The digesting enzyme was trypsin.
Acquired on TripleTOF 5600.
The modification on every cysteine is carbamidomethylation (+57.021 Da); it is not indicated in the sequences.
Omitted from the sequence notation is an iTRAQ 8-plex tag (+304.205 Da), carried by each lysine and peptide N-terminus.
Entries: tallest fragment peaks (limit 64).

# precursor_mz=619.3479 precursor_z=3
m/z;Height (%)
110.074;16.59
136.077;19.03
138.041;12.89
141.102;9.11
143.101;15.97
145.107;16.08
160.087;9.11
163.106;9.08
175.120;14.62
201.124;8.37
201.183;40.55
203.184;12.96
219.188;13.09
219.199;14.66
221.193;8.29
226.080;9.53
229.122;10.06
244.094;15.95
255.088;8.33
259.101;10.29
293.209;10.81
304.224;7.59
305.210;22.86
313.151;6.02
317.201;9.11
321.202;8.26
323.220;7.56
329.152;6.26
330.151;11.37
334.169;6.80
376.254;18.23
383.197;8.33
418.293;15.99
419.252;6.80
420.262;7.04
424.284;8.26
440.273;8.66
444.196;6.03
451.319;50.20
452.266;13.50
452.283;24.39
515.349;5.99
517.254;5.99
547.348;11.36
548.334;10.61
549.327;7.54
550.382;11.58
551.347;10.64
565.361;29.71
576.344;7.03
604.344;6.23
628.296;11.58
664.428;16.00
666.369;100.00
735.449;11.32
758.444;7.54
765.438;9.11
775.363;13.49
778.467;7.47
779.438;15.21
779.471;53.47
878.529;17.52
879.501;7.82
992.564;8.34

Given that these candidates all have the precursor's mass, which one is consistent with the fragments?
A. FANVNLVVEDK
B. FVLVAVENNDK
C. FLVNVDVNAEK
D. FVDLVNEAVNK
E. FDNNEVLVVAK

Pick D, FVDLVNEAVNK. b and y ions matched in the spectrum: 2 for A, 4 for B, 7 for C, 9 for D and 2 for E.

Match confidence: 99%
Peak annotations: a1 at 424.284; y1 at 451.319; b1 at 452.283; y2-H2O at 547.348; y2-NH3 at 548.334; b2 at 551.347; y2 at 565.361; y3 at 664.428; b3 at 666.369; b4 at 779.471; b5 at 878.529; b6 at 992.564